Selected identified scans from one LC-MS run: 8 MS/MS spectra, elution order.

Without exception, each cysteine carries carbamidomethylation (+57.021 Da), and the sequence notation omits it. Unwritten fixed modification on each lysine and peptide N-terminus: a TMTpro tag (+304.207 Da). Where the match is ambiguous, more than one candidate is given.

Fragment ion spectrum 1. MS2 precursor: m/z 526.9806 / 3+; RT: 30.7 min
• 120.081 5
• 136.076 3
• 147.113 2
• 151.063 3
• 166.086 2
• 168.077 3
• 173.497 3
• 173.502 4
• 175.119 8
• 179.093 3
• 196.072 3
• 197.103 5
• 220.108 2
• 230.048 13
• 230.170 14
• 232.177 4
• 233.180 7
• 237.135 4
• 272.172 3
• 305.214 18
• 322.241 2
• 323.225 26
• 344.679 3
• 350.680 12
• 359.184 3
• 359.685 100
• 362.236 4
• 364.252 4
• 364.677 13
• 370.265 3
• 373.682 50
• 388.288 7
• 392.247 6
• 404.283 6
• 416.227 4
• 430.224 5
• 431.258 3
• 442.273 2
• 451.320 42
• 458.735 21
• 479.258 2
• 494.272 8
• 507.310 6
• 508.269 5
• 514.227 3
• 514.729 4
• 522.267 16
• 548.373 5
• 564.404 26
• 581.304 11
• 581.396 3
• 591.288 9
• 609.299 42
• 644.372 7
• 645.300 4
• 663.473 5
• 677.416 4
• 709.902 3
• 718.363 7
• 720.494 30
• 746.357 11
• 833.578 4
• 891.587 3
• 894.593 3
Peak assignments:
ion	m/z
y(1)	451.320
y(2)	564.404
y(3)	663.473
y(4)	720.494
y(5)	833.578
b(1)	362.236
b(2)	522.267
b(3)	609.299
b(4)	746.357
b(4)++	373.682
b(5)++	430.224
b(6)++	458.735
b(7)++	508.269
b(3)-H2O	591.288
b(4)-H2O++	364.677
a(2)	494.272
a(3)	581.304
a(4)	718.363
tag ion	305.214
Possible sequences:
  GCSHIGVLK: 99%
PTMs: only the fixed ones
Monoisotopic mass: 1577.9209 Da
Error: -0.6 ppm
Share of listed intensity explained: 51%
Residues whose order the peaks leave open: none

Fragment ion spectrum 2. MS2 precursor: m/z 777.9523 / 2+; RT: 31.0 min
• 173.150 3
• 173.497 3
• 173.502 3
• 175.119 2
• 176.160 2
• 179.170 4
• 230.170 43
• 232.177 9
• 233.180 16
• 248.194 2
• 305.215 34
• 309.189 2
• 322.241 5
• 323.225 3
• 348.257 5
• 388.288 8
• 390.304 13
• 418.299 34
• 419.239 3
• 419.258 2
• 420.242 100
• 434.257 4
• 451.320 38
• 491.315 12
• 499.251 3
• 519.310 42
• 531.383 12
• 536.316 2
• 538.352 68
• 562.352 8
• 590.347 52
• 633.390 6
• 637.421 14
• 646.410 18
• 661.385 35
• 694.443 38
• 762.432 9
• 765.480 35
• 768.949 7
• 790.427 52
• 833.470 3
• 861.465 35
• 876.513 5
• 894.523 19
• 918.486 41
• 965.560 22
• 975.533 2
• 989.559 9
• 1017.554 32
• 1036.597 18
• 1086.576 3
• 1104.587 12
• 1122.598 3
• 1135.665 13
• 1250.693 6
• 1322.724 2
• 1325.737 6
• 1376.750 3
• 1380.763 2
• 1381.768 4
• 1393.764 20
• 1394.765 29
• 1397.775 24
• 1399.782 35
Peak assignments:
ion	m/z
y(1)	451.320
y(2)	538.352
y(3)	637.421
y(4)	694.443
y(5)	765.480
y(6)	894.523
y(7)	965.560
y(8)	1036.597
y(9)	1135.665
b(1)	420.242
b(2)	519.310
b(3)	590.347
b(4)	661.385
b(5)	790.427
b(6)	861.465
b(7)	918.486
b(8)	1017.554
b(9)	1104.587
y(6)-H2O	876.513
b(9)-H2O	1086.576
a(2)	491.315
a(3)	562.352
a(4)	633.390
a(5)	762.432
a(6)	833.470
a(8)	989.559
parent-H2O++	768.949
tag ion	305.215
Possible sequences:
  DVAAEAGVSK: 99%
PTMs: only the fixed ones
Monoisotopic mass: 1553.8910 Da
Error: -0.6 ppm
Share of listed intensity explained: 69%
Residues whose order the peaks leave open: none

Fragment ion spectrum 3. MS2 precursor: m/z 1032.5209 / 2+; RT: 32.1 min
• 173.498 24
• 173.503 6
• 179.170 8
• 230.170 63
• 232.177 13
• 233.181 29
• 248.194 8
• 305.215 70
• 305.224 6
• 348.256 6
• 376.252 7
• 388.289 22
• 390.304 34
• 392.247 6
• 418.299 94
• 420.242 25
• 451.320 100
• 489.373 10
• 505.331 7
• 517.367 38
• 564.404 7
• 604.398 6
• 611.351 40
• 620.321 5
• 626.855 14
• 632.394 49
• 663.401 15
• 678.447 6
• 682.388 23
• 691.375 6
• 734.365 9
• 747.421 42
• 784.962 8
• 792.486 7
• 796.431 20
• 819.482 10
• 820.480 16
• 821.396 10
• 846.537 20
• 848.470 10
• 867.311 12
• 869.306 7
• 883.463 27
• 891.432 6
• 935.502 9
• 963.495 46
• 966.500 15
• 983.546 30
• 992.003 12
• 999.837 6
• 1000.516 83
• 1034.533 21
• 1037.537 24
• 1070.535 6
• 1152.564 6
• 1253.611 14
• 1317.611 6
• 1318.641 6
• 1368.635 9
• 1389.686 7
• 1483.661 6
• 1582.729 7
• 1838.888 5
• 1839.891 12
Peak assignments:
ion	m/z
y(1)	451.320
y(2)	611.351
y(3)	682.388
y(4)	796.431
y(5)	883.463
y(9)	1317.611
b(1)	418.299
b(2)	517.367
b(3)	632.394
b(4)	747.421
b(5)	848.470
b(6)	963.495
b(7)	1034.533
y(6)-CH4SO	966.500
y(7)-CH4SO	1037.537
y(8)-CH4SO	1152.564
y(9)-CH4SO	1253.611
y(10)-CH4SO	1368.635
y(11)-CH4SO	1483.661
y(12)-CH4SO	1582.729
b(10)-CH4SO	1318.641
b(11)-CH4SO	1389.686
a(1)	390.304
a(2)	489.373
a(3)	604.398
a(6)	935.502
parent-CH4SO++	1000.516
tag ion	305.215
Possible sequences:
  LVDDTDAM[Oxidation]SNACK: 90%
PTMs: oxidation on M8
Monoisotopic mass: 2063.0160 Da
Error: +5.4 ppm
Share of listed intensity explained: 64%
Residues whose order the peaks leave open: none

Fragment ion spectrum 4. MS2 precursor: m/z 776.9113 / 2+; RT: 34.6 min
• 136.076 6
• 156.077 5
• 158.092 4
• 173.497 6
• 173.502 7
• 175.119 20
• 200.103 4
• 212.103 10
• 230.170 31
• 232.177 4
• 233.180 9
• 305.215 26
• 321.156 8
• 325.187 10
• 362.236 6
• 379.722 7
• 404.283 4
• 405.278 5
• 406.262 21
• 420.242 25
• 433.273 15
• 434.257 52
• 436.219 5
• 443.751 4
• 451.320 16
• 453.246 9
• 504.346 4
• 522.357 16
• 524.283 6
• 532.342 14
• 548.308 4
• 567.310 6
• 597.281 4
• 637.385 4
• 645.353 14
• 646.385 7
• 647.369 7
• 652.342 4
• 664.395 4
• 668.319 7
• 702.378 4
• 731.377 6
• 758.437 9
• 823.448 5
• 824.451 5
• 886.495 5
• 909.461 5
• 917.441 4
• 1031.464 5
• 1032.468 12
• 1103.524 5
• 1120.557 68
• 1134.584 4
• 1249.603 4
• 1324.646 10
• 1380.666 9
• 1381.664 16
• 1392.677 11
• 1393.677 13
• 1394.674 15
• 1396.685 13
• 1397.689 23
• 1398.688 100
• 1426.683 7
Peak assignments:
ion	m/z
y(1)	451.320
y(2)	522.357
y(3)	637.385
y(5)	823.448
b(1)	420.242
b(2)	567.310
b(6)	1031.464
y(2)-H2O	504.346
a(3)	702.378
imm. Y	136.076
tag ion	305.215
y(5) isotope	824.451
Possible sequences:
  DFYGEDAK: 90%
PTMs: only the fixed ones
Monoisotopic mass: 1551.8066 Da
Error: +0.9 ppm
Share of listed intensity explained: 16%
Residues whose order the peaks leave open: G4-E5

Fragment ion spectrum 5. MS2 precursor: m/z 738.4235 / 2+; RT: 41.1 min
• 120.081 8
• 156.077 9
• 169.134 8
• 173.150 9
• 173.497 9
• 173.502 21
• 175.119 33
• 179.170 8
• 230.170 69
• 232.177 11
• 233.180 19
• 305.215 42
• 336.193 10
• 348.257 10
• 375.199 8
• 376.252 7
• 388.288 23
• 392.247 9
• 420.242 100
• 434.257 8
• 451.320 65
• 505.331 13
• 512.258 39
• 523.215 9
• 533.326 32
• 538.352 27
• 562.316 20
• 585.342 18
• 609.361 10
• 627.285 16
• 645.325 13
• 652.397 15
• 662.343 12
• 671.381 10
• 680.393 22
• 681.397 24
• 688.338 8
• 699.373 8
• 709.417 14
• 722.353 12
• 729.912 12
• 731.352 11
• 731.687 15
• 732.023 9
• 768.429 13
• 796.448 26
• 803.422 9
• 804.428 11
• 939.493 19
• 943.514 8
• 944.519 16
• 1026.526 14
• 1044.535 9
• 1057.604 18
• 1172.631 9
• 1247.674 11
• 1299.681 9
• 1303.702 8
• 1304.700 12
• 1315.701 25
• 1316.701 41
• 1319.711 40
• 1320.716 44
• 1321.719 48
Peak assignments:
ion	m/z
y(1)	451.320
y(2)	538.352
y(3)	652.397
y(4)	709.417
y(5)	796.448
y(6)	943.514
b(1)	420.242
b(2)	533.326
b(3)	680.393
a(1)	392.247
a(2)	505.331
parent-NH3++	729.912
imm. F	120.081
tag ion	305.215
Possible sequences:
  DLFSGNSK: 99%
PTMs: only the fixed ones
Monoisotopic mass: 1474.8277 Da
Error: +3.2 ppm
Share of listed intensity explained: 32%
Residues whose order the peaks leave open: none

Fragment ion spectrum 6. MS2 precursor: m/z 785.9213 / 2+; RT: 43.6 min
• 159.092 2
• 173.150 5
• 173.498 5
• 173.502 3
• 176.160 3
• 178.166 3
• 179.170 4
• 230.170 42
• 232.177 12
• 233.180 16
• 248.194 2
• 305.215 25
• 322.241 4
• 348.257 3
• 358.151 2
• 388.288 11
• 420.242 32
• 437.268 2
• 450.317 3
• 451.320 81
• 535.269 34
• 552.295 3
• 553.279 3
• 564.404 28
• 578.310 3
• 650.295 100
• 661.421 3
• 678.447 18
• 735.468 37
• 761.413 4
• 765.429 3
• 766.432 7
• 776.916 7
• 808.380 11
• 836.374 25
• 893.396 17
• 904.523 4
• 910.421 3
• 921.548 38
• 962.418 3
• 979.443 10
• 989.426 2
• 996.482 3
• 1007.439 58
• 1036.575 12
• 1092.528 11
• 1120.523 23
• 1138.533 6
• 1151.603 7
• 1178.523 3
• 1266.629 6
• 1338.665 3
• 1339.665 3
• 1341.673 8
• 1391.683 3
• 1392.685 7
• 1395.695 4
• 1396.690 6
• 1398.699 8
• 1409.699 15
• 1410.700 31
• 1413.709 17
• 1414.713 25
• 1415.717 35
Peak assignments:
ion	m/z
y(1)	451.320
y(2)	564.404
y(3)	678.447
y(4)	735.468
y(5)	921.548
y(6)	1036.575
y(7)	1151.603
b(1)	420.242
b(2)	535.269
b(3)	650.295
b(4)	836.374
b(5)	893.396
b(6)	1007.439
b(7)	1120.523
y(3)-NH3	661.421
y(5)-NH3	904.523
b(6)-H2O	989.426
a(4)	808.380
a(6)	979.443
a(7)	1092.528
parent-H2O++	776.916
int(WGN)	358.151
imm. W	159.092
tag ion	305.215
Possible sequences:
  DDDWGNIK: 99%
PTMs: only the fixed ones
Monoisotopic mass: 1569.8284 Da
Error: -0.2 ppm
Share of listed intensity explained: 64%
Residues whose order the peaks leave open: none

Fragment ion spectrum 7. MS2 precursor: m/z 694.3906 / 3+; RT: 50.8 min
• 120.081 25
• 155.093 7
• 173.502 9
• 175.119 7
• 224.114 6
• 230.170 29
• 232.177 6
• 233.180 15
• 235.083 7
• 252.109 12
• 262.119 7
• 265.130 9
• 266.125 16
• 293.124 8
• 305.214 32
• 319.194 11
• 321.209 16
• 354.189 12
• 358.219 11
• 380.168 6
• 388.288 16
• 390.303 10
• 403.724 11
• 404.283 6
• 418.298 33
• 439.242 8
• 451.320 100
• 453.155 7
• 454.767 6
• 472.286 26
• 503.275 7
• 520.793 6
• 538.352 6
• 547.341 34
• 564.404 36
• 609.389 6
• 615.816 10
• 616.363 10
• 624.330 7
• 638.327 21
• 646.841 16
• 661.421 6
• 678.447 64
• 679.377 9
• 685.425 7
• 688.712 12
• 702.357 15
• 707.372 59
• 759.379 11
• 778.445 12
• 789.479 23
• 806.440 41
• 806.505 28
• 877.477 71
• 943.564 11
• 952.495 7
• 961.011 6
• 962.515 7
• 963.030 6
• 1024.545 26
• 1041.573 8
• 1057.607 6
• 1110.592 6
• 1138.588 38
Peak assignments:
ion	m/z
y(1)	451.320
y(2)	564.404
y(3)	678.447
y(4)	806.505
y(5)	943.564
y(5)++	472.286
y(6)	1057.607
b(1)	418.298
b(2)	547.341
b(3)	707.372
b(4)	806.440
b(5)	877.477
b(6)	1024.545
b(7)	1138.588
b(8)++	638.327
b(9)++	702.357
b(10)++	759.379
y(3)-NH3	661.421
y(4)-NH3	789.479
y(6)-NH3++	520.793
a(1)	390.303
a(3)	679.377
a(4)	778.445
a(7)	1110.592
parent-NH3+++	688.712
int(NH-CO)	224.114
int(NH)	252.109
int(FN)	262.119
int(HQ)	266.125
int(NHQ)	380.168
imm. F	120.081
tag ion	305.214
Possible sequences:
  LECVAFNHQNLK: 90%
PTMs: only the fixed ones
Monoisotopic mass: 2080.1385 Da
Error: +5.5 ppm
Share of listed intensity explained: 73%
Residues whose order the peaks leave open: none

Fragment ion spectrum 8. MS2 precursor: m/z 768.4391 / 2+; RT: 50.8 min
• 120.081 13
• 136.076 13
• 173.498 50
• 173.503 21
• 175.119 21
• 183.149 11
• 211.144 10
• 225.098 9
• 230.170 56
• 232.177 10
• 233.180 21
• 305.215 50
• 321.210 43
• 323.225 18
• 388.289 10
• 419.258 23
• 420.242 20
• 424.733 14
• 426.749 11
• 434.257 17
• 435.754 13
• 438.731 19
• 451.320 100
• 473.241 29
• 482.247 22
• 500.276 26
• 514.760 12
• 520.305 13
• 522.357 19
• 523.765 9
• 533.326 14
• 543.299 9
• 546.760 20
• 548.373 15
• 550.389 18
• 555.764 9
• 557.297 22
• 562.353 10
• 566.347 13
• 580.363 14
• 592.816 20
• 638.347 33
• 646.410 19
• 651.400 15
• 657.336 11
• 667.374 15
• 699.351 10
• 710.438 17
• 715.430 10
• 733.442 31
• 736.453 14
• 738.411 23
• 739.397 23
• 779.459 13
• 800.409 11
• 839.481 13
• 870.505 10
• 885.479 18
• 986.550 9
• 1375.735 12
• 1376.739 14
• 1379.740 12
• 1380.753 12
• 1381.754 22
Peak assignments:
ion	m/z
y(1)	451.320
y(2)	580.363
y(3)	651.400
b(1)	419.258
b(2)	520.305
b(3)	667.374
b(4)	738.411
b(5)	885.479
y(2)-H2O	562.353
y(6)-NH3++	500.276
imm. F	120.081
tag ion	305.215
Possible sequences:
  NTFAFAEK: 99%
PTMs: only the fixed ones
Monoisotopic mass: 1534.8641 Da
Error: -0.3 ppm
Share of listed intensity explained: 26%
Residues whose order the peaks leave open: none
Probable co-eluting peptide: DLLSHENAETLNDVK, 3+, precursor 769.42. Ions: b(2) 533.326, y(2) 550.389, b(3) 646.410, b(4) 733.442, y(4) 779.459, b(5) 870.505

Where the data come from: The sample was obtained from Rattus norvegicus. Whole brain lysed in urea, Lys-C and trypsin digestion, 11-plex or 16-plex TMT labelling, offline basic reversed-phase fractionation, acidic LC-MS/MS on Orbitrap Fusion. Recorded for this sample: material: whole brain. For digestion, trypsin was used. Instrument used: Orbitrap Fusion. Fragmentation used: HCD.